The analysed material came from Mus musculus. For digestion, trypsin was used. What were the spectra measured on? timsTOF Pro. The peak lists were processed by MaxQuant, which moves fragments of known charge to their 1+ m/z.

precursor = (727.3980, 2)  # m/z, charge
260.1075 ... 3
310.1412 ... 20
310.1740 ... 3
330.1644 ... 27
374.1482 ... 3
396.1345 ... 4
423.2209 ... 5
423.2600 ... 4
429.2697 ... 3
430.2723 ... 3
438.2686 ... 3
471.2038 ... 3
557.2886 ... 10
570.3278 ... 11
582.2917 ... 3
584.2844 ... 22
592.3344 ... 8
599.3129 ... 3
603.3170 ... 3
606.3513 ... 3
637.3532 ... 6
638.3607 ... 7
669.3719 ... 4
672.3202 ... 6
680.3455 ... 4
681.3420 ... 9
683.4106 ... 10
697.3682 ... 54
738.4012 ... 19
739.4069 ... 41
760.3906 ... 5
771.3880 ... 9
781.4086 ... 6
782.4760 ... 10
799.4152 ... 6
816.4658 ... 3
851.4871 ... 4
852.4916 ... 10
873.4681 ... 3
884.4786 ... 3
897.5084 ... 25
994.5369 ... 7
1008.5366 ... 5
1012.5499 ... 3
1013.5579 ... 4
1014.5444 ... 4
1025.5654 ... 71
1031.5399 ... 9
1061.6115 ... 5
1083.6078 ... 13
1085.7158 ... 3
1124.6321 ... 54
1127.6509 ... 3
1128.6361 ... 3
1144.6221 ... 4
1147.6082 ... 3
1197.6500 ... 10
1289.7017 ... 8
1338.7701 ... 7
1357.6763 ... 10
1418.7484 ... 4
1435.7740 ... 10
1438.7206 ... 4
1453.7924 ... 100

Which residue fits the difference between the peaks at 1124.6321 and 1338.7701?
The spacing comes out at 214.1380. That corresponds to lysine (K) with hydroxyisobutyrylation, residue mass 214.1317.

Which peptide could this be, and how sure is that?
1. DK[hydroxyisobutyryl]VQDVLFLYK: 90%

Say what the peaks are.
310.17 -> y2, 330.16 -> b2, 423.26 -> y3, 557.29 -> b4, 570.33 -> y4, 672.32 -> b5, 683.41 -> y5, 771.39 -> b6, 782.48 -> y6, 884.48 -> b7, 897.51 -> y7, 1008.54 -> y8-NH3, 1025.57 -> y8, 1031.54 -> b8, 1124.63 -> y9, 1144.62 -> b9, 1338.77 -> y10, 1453.79 -> precursor

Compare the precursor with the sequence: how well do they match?
Referenced to the computed m/z of 727.4005, the error is -3.4 ppm.

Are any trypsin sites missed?
No missed sites.